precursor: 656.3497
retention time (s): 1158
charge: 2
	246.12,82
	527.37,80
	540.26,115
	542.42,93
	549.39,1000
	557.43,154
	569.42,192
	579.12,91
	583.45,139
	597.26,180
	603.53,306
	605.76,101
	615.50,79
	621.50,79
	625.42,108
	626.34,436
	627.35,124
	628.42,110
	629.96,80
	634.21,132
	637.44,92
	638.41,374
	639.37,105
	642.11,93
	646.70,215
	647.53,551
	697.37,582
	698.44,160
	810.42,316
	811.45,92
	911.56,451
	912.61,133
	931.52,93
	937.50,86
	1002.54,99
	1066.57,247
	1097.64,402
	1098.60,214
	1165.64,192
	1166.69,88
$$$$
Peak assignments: y2 +VK 246.12 | y4 +H[+57.0215]E 569.42 | y5 +G 626.34 | y6 +A 697.37 | y7 +I 810.42 | y8 +T 911.56 | y10 +GE 1097.64 | y10²⁺ 549.39 | b6 615.50 | b9 +AGH[+57.0215] 937.50 | b10 +E 1066.57 | b11 +V 1165.64 | b11²⁺ 583.45 | precursor-H2O²⁺ 647.53 | y5 M+1 627.35 | y6 M+1 698.44 | y7 M+1 811.45 | y8 M+1 912.61 | y10 M+1 1098.60 | b11 M+1 1166.69
First choice: TLGETIAGH[+57.0215]EVK
Estimated probability: 0.65
Alternative assignments: TLGETIAGHE[+57.0215]VK (prob. 0.25)
Localization is not certain.
Species: Bacillus subtilis

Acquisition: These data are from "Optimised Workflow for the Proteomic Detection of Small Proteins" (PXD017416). Sample origin: Bacillus subtilis subsp. subtilis str. 168. Recorded for this sample: strain: 168 trp+; material: cells (intracellular proteins); extract: Lys-C digest; method: LTQ Orbitrap Elite, CID. Dissociation method: CID. MS2 resolution: low (0.5 m/z tolerance).